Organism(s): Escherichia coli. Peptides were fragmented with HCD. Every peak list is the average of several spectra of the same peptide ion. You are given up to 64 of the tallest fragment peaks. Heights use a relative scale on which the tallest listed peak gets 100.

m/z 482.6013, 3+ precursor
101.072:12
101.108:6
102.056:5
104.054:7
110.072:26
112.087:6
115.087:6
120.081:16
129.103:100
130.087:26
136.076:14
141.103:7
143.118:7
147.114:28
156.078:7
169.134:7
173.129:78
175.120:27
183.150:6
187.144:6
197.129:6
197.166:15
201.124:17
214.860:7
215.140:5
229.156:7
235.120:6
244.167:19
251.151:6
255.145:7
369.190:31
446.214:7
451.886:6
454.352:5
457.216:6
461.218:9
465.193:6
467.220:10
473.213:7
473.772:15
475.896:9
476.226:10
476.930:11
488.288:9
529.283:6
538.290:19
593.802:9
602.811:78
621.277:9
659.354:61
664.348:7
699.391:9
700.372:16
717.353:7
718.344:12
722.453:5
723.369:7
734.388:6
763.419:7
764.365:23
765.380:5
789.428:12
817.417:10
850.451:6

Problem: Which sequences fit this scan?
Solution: KIEEMVSIANRR
Certainty: 99%

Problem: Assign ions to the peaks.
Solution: 101.108 [a1] | 102.056 [Imm-E] | 104.054 [Imm-M] | 112.087 [Imm-R-17] | 175.120 [y1] | 473.772 [y8^2+] | 476.930 [precursor-17^3+] | 529.283 [y9-18^2+] | 538.290 [y9^2+] | 593.802 [y10-18^2+] | 602.811 [y10^2+] | 659.354 [y11^2+] | 699.391 [y6-17] | 789.428 [a7] | 817.417 [b7]